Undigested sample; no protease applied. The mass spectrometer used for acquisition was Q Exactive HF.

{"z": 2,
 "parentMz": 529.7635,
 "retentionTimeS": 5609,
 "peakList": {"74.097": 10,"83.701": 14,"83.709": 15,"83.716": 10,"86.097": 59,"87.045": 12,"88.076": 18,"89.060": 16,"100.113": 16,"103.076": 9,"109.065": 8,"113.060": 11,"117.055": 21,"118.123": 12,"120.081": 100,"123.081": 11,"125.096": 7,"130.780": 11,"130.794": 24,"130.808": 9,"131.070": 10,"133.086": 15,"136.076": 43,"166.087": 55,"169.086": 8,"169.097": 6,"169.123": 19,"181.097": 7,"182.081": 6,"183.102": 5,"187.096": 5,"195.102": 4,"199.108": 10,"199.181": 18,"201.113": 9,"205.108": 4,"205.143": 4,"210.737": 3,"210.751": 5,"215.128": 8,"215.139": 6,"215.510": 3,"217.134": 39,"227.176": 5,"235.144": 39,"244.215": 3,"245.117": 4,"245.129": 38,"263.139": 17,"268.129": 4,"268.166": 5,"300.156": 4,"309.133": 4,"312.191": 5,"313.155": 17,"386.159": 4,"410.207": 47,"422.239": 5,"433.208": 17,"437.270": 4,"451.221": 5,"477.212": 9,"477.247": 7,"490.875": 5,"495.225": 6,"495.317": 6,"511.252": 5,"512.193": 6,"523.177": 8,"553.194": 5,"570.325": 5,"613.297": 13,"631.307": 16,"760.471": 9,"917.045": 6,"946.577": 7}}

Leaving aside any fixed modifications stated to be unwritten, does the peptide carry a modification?
No, none.

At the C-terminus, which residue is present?
Phenylalanine, i.e. F.

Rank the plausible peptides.
VYSTPTPFF
How sure: confident

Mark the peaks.
120.081: Imm-F
136.076: Imm-Y
166.087: y1
235.144: a2
245.129: b2-H2O
263.139: b2
300.156: int TPT
313.155: y2
410.207: y3
433.208: b4-H2O
451.221: b4
511.252: y4
631.307: b6-H2O